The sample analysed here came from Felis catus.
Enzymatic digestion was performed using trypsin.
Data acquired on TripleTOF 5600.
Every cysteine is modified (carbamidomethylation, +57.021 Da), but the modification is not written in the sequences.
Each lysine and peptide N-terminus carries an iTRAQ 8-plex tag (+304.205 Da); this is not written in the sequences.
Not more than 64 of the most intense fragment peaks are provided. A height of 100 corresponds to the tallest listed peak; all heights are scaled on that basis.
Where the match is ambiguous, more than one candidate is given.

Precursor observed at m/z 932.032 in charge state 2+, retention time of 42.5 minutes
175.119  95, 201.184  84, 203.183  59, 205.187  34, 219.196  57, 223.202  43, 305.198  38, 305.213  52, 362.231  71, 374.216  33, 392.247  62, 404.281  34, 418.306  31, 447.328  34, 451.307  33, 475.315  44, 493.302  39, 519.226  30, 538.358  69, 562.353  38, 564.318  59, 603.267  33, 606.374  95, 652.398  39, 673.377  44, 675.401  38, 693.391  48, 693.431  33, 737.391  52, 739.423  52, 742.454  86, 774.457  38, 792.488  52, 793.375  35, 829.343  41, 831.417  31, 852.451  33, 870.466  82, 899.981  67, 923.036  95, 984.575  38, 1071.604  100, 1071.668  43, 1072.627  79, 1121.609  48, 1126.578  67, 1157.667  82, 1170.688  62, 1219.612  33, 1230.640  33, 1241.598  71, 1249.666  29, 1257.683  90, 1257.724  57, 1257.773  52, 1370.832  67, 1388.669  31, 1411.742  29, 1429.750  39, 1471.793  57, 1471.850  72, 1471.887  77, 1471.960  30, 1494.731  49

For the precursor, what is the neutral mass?
The m/z less the proton mass (1.00728), all multiplied by 2, is 1862.049 Da.

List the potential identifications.
STLSVSLEQAAILAR
Confidence in the match: confident
Lower-ranked matches: n/a

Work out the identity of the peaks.
175.119,y1
742.454,y7
984.575,y9
1071.604,y10
1170.688,y11
1257.724,y12
1471.850,y14
392.247,b1
493.302,b2
606.374,b3
792.488,b5
675.401,b4-H2O
774.457,b5-H2O
923.036,precursor-H2O 2+
305.213,cleaved tag

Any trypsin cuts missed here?
Zero.

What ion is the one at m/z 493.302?
Assignment for m/z 493.302: b2, i.e. the first 2 residues (ST), charge 1+.

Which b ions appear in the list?
b1, b2, b3 and b5.